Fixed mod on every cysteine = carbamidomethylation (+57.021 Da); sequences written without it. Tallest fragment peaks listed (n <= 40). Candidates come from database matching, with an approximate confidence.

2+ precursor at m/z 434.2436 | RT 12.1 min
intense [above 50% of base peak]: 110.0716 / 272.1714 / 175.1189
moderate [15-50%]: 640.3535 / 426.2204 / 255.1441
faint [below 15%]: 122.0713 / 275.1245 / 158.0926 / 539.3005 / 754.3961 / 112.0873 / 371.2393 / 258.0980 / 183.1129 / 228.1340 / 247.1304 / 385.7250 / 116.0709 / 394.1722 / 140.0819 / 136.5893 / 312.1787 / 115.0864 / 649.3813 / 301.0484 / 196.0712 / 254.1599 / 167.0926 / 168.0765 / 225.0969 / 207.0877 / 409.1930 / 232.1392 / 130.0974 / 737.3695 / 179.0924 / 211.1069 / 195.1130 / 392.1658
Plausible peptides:
1) LNTINHR (prob. 0.99)
Mods: none
Intensity explained: 52%
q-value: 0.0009
Precursor neutral mass: 866.473 Da
Residues whose order the peaks leave open: none
Ions assigned: 175.12 y1; 312.18 y2; 426.22 y3; 539.30 y4; 640.35 y5; 754.40 y6; 228.13 b2; 158.09 y1-NH3; 409.19 y3-NH3; 737.37 y6-NH3; 211.11 b2-NH3; 110.07 imm. H; 112.09 imm. R-NH3

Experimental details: The protein sample was treated with trypsin for digestion. The measurements used Q Exactive HF as the mass spectrometer and HCD for fragmentation.